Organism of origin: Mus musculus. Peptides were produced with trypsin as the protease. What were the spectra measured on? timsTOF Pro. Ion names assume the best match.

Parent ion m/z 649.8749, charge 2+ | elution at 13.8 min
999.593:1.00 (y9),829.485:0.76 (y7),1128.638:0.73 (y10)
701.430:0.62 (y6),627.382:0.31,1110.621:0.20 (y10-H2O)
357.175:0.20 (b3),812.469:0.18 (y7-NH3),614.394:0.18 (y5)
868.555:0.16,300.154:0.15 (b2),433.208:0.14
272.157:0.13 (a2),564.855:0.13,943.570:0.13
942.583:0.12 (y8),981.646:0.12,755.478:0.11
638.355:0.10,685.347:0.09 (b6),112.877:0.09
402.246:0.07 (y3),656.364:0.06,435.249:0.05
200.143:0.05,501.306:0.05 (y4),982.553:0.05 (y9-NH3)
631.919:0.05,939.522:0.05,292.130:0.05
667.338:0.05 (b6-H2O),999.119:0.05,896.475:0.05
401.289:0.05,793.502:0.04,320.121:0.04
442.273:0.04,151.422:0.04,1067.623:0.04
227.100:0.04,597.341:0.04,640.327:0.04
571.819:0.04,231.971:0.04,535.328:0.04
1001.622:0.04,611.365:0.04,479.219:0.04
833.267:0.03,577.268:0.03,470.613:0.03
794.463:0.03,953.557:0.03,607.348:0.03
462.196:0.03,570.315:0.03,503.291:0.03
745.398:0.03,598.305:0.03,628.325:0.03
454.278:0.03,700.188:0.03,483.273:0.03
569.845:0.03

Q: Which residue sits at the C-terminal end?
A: Residue: arginine (R).

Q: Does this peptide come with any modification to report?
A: Yes. Present: carbamidomethylation on the N-terminus.

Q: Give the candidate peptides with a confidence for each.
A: (+57.02)-IEGLQSLVNLR
Confidence: 85%
Close rivals: other (prob. 15%)

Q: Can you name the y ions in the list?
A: y3, y4, y5, y6, y7, y8, y9 and y10.